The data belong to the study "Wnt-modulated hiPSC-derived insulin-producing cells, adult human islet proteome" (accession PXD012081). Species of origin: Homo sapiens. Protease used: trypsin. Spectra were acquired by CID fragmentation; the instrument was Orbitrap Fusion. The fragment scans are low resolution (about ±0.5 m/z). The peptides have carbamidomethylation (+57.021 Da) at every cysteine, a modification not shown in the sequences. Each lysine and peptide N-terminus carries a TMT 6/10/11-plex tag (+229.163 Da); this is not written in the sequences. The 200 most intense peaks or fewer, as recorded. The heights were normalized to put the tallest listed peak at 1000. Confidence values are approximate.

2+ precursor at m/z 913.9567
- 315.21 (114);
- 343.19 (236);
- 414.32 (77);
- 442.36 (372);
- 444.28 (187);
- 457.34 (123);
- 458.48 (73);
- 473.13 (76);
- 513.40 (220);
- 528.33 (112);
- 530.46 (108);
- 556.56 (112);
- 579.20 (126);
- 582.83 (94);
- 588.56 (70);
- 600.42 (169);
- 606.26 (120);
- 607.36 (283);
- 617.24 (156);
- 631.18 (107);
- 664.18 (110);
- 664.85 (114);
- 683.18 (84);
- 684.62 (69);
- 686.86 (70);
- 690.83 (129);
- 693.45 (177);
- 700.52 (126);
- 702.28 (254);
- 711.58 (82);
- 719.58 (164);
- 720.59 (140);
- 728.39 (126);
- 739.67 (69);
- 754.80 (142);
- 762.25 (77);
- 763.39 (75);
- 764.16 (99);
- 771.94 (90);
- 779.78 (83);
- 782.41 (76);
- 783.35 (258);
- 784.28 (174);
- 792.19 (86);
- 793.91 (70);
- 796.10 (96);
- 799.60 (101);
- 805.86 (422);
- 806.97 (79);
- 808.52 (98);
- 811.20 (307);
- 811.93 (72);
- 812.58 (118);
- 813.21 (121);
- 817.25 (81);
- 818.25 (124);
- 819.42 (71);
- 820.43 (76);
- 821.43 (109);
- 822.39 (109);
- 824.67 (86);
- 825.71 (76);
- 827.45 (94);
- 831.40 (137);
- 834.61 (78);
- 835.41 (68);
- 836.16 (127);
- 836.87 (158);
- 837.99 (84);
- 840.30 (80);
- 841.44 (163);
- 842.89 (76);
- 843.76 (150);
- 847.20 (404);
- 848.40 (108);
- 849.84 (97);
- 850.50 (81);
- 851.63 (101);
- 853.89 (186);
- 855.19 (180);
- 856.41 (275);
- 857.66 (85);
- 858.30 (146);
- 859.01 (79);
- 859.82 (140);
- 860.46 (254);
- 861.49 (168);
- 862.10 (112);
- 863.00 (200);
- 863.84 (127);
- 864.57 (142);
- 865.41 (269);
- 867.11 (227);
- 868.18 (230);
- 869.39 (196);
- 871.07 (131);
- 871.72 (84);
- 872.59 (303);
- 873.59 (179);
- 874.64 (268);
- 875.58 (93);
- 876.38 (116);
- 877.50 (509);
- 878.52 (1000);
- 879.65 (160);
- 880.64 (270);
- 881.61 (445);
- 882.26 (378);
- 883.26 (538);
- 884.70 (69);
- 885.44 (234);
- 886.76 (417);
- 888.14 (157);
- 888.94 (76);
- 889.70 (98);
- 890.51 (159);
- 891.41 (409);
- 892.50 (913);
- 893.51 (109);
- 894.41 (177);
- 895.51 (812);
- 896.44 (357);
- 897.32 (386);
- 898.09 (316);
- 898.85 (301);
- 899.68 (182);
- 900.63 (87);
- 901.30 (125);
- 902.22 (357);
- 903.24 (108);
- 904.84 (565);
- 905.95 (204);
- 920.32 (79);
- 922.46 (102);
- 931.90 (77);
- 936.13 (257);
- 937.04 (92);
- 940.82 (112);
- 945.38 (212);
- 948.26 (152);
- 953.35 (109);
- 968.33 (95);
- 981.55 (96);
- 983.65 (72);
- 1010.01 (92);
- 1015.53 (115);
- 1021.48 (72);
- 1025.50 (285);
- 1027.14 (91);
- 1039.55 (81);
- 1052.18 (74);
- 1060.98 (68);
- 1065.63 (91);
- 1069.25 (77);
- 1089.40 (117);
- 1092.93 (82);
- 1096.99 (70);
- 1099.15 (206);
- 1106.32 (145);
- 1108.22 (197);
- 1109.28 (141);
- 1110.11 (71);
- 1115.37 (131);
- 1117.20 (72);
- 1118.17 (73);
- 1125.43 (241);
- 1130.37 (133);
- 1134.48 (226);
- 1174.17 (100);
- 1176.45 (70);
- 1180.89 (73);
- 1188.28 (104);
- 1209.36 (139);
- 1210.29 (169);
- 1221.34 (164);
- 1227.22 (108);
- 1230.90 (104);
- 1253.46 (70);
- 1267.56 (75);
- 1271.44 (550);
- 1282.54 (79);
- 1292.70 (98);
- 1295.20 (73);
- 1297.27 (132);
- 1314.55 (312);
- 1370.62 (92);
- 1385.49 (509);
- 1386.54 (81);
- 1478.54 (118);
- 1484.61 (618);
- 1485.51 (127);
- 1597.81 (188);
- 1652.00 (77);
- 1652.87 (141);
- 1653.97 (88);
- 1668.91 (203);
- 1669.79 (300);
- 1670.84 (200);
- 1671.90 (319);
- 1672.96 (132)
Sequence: LVASQYGWSGNMER [secure]
Modifications: only the fixed ones; Chemical formula: C77[13C]4H124N21[15N]O24S; Precursor error: +0.2 ppm; Bond coverage: 9 of 13; Cleavage: one end was not made by the enzyme; Stretches of unproven order: G7-W8, G10-E13
Peaks accounted for: 315.21 a1+; 343.19 b1+; 414.32 a2+; 442.36 b2+; 513.40 b3+; 600.42 b4+; 606.26 y5+; 693.45 y6+ or y12++; 728.39 b5+; 891.41 b6+; 904.84 p-H2O++; 1134.48 b8+; 1314.55 y11+; 1385.49 y12+; 1386.54 y12+ isotope; 1484.61 y13+; 1485.51 y13+ isotope; 1652.87 b13+; 1653.97 b13+ isotope